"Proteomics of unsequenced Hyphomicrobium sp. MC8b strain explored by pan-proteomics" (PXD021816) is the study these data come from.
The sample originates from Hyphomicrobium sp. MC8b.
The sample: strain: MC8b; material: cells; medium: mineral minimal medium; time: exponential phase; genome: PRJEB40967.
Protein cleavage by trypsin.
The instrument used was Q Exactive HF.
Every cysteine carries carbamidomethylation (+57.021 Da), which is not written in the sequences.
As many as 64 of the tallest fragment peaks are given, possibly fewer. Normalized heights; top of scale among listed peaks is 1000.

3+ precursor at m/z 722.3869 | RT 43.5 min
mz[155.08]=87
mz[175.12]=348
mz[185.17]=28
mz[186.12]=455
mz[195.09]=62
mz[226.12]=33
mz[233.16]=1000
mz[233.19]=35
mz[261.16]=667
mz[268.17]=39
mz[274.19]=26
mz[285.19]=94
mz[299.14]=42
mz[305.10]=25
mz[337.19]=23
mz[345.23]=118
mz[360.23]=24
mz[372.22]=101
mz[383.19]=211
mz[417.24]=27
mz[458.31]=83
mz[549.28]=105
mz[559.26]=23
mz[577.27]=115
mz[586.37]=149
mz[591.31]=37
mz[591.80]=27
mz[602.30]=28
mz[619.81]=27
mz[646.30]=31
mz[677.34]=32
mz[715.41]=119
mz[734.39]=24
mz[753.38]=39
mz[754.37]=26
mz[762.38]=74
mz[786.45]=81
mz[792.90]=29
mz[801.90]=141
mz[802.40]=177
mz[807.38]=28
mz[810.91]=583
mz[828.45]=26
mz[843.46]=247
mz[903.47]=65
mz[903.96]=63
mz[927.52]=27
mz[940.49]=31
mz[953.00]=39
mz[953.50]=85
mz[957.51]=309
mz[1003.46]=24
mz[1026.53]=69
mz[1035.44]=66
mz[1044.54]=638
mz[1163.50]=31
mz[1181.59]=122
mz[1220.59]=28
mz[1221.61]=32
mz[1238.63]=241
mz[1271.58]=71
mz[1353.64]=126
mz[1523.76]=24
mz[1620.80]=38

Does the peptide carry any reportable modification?
No, none to report.

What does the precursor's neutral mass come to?
2164.139 Da, found by subtracting 1.00728 from the m/z and multiplying the difference by 3.

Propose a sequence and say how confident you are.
{"FLVGKPGLDGHSNGAEQIAVR": 0.99}

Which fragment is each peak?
{"a2": 233.16, "b2": 261.16, "y10": 1044.54, "y16++": 810.91, "int(GK)": 186.12, "y1": 175.12, "y9": 957.51, "y8": 843.46, "y12": 1238.63, "int(PGLD)": 383.19, "y16-NH3++": 802.40, "y5": 586.37, "y16-H2O++": 801.90, "y13": 1353.64, "y11": 1181.59, "y6": 715.41, "y3": 345.23, "int(PGLDGH)": 577.27, "int(VGK)": 285.19, "int(PG)": 155.08, "y19++ isotope": 953.50, "y4": 458.31, "y7": 786.45, "y15++": 762.38, "y10-H2O": 1026.53, "y18++": 903.47, "int(GH)": 195.09, "int(PGL)": 268.17, "y15-H2O++": 753.38, "y19++": 953.00, "y16": 1620.80, "y11++": 591.31, "y12-NH3": 1221.61, "y13++": 677.34, "y9-NH3": 940.49, "y12-H2O": 1220.59, "y12++": 619.81, "b9": 927.52, "y2": 274.19, "y15": 1523.76, "b3": 360.23}

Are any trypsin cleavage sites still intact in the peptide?
Missed cleavages: none.

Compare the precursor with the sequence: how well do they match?
We calculate m/z 722.3869, so the error is 0.0 ppm.

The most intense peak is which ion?
That peak, m/z 233.16, is a2: the first 2 residues (FL), charge 1+, minus CO.

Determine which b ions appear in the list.
b2, b3 and b9.